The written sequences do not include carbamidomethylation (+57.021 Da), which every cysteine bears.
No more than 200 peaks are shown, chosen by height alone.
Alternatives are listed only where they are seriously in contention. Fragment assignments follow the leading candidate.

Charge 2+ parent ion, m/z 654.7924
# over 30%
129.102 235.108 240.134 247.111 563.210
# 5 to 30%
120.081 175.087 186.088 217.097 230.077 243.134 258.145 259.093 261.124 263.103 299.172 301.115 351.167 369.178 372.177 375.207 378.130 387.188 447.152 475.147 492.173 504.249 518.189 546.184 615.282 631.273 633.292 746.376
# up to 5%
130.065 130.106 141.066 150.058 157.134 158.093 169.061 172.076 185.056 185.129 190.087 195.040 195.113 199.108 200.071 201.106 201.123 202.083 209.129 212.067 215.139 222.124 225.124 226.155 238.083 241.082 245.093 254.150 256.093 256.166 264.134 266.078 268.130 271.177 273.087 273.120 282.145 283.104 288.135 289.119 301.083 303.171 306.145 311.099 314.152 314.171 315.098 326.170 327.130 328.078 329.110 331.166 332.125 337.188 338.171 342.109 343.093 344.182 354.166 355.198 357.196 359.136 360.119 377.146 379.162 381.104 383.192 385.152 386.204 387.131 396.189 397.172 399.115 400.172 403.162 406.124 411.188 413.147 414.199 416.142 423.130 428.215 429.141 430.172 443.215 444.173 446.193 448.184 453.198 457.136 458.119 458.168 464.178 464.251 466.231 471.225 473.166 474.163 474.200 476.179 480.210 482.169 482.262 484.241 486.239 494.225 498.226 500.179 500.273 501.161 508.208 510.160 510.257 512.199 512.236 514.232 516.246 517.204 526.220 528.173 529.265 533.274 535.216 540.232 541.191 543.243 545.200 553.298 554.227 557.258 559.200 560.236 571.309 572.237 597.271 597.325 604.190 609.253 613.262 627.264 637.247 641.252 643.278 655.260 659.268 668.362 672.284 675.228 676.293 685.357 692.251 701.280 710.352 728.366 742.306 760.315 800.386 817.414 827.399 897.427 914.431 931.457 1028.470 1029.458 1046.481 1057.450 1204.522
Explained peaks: [(150.058, "y(1)"), (247.111, "y(2)"), (375.207, "y(3)"), (504.249, "y(4)"), (633.292, "y(5)"), (746.376, "y(6)"), (817.414, "y(7)"), (931.457, "y(8)"), (466.231, "y(8)++"), (1046.481, "y(9)"), (263.103, "b(2)"), (378.130, "b(3)"), (492.173, "b(4)"), (563.210, "b(5)"), (676.293, "b(6)"), (357.196, "y(3)-H2O"), (486.239, "y(4)-H2O"), (615.282, "y(5)-H2O"), (728.366, "y(6)-H2O"), (800.386, "y(7)-NH3"), (914.431, "y(8)-NH3"), (1028.470, "y(9)-H2O"), (1029.458, "y(9)-NH3"), (245.093, "b(2)-H2O"), (360.119, "b(3)-H2O"), (474.163, "b(4)-H2O"), (475.147, "b(4)-NH3"), (545.200, "b(5)-H2O"), (546.184, "b(5)-NH3"), (659.268, "b(6)-NH3"), (235.108, "a(2)"), (464.178, "a(4)"), (535.216, "a(5)"), (157.134, "int(AI-CO)"), (158.093, "int(NA-CO)"), (185.129, "int(AI)"), (186.088, "int(NA)"), (202.083, "int(DN-CO)"), (215.139, "int(IE-CO)"), (225.124, "int(IE-H2O)"), (226.155, "int(KP)"), (230.077, "int(DN)"), (240.134, "int(EK-H2O)"), (241.082, "int(EE-H2O)"), (243.134, "int(IE)"), (258.145, "int(EK)"), (259.093, "int(EE)"), (299.172, "int(NAI)"), (301.115, "int(DNA)"), (314.171, "int(AIE)"), (337.188, "int(EKP-H2O)"), (354.166, "int(IEE-H2O)"), (355.198, "int(EKP)"), (369.178, "int(EEK-H2O)"), (372.177, "int(IEE)"), (377.146, "int(FDN)"), (387.188, "int(EEK)"), (414.199, "int(DNAI)"), (428.215, "int(NAIE)"), (443.215, "int(AIEE)"), (448.184, "int(FDNA)"), (484.241, "int(EEKP)"), (500.273, "int(IEEK)"), (120.081, "imm F")]
Candidate: DFDNAIEEKPM
How sure: near certain
Modified residues: none
Elemental formula: C56H85N13O21S
Monoisotopic mass: 1307.5704 Da
Precursor error: -0.1 ppm
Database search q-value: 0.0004
Precursor neutral mass: 1307.570 Da
Peptide ends: one end was not made by the enzyme
Order not fixed by the main ion series: D1-F2

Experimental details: The sample derives from Caenorhabditis elegans. Conditions of this sample: strain: syp-4::ha(ie29); gfp::cosa-1(meIs8); genotype: HA-tagged SYP-4, GFP-tagged COSA-1; material: meiotic nuclei from germline; time: young adult (48 hours after L1); medium: peptone-enriched nematode growth medium with E. coli OP50; treatment: bait: anti-HA antibody (SYP-4::HA); extract: anti-HA immunoprecipitation, in-gel digestion. Proteolytic enzyme: chymotrypsin.